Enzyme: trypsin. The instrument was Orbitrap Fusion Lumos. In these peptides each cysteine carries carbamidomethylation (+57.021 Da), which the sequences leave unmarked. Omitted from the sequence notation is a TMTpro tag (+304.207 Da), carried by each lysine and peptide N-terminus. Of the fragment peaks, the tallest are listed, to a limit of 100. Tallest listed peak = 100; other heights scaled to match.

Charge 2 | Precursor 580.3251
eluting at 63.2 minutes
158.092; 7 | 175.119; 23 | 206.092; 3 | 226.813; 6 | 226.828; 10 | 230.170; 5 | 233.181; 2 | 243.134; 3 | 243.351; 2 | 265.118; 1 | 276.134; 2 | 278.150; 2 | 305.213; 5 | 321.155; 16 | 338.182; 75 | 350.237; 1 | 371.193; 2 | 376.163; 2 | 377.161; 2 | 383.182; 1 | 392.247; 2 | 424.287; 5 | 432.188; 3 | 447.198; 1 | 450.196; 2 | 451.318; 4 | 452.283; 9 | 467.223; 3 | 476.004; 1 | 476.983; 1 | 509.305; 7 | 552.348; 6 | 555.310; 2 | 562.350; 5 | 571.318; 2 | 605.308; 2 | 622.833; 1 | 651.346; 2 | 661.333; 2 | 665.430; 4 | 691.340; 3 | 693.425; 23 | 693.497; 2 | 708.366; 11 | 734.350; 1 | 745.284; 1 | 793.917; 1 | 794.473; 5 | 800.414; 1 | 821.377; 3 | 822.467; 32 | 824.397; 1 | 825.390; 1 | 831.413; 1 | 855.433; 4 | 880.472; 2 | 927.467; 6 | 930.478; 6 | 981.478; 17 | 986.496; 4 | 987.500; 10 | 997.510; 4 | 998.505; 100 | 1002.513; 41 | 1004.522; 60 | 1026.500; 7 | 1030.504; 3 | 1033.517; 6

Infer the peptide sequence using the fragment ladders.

Converting the precursor at m/z 580.3251 (2+) to neutral mass gives 1158.636 Da.

From the C-terminus, the y series, with water plus one proton (19.018) as its origin:
y1 175.119: +156.101 = R
y2 338.182: +163.063 = Y
y3 467.223: +129.041 = E
y5 651.346: +184.123 = a gap that could be A + L/I
y6 708.366: +57.020 = G
From: last y ion; to: whole peptide (MH+); difference: 451.28 = F with the terminal +304.21

b series, reading in from the N-terminus, initial value a proton (1.007):
b1 452.283: +451.276 = F with the terminal +304.21
b2 509.305: +57.022 = G
b4 693.425: +184.120 = a gap that could be A + L/I
b5 822.467: +129.042 = E
From: last b ion; to: whole peptide (MH+ - H2O); difference: 319.17 = a gap that could be R + Y

These steps get as far as FG<184.120>EYR, leaving the gaps open.

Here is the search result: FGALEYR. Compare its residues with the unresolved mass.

Gap 184.120 -> AL (184.121)
Calculated mass 1158.636 Da; observed 1158.636 Da.

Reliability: fairly confident
Matched peaks:
338.182	y2
822.467	b5
175.119	y1
693.425	b4
321.155	y2-NH3
708.366	y6
452.283	b1
158.092	y1-NH3
509.305	b2
552.348	a3
794.473	a5
424.287	a1
305.213	intact tag
665.430	a4
467.223	y3
691.340	y6-NH3
371.193	int(GALE)
651.346	y5
571.318	prec-H2O(2+)
450.196	y3-NH3